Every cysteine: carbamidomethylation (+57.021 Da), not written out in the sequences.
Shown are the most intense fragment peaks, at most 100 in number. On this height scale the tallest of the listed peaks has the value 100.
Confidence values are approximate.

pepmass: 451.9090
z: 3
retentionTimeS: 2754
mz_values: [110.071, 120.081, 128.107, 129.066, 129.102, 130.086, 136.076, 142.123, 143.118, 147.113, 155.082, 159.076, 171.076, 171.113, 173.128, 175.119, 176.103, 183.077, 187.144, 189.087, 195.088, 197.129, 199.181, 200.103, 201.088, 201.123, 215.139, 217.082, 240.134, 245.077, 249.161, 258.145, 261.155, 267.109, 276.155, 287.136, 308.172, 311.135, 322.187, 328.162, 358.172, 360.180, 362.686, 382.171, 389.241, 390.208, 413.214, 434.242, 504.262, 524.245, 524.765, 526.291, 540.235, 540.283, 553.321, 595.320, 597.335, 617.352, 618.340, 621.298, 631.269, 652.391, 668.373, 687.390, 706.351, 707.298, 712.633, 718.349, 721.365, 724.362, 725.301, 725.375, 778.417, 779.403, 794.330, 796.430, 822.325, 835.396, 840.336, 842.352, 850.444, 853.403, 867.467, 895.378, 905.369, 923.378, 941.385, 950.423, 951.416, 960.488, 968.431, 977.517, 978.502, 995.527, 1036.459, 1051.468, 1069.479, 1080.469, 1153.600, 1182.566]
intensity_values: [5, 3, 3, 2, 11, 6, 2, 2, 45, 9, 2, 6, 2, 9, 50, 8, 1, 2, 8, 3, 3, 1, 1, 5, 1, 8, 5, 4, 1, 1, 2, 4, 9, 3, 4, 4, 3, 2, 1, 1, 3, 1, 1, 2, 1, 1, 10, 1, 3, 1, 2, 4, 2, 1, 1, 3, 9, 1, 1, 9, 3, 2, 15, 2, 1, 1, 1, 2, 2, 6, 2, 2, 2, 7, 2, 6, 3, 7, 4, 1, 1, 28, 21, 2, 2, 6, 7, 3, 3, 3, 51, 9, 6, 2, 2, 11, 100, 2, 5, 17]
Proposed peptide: SISAQAQAALHEK
Confidence in the match: 0.99
Next best: none close
Elemental formula: C57H96N18O20
Precursor error: +0.3 ppm
Matched intensity: 31%
Backbone bonds with an ion: 9 of 12
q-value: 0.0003
Neutral mass: 1352.705 Da
Peak labels: 110.071 is H immonium; 129.102 is y_1-H2O; 130.086 is y_1-NH3; 147.113 is y_1; 173.128 is a_2; 201.123 is b_2; 258.145 is y_2-H2O; 276.155 is y_2; 287.136 is int(SAQ); 322.187 is int(ALH); 328.162 is int(QAQ); 358.172 is int(SAQA); 390.208 is y_7-NH3++; 413.214 is y_3; 434.242 is y_8++; 540.283 is b_6-H2O; 597.335 is y_5; 668.373 is y_6; 778.417 is y_7-H2O; 779.403 is y_7-NH3; 796.430 is y_7; 850.444 is y_8-NH3; 867.467 is y_8; 977.517 is y_9-H2O; 978.502 is y_9-NH3; 995.527 is y_9; 1153.600 is y_11

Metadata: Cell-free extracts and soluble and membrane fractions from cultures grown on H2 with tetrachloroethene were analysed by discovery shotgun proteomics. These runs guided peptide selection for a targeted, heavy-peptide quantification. Proteolysis: trypsin. Recorded on Orbitrap Exploris 480.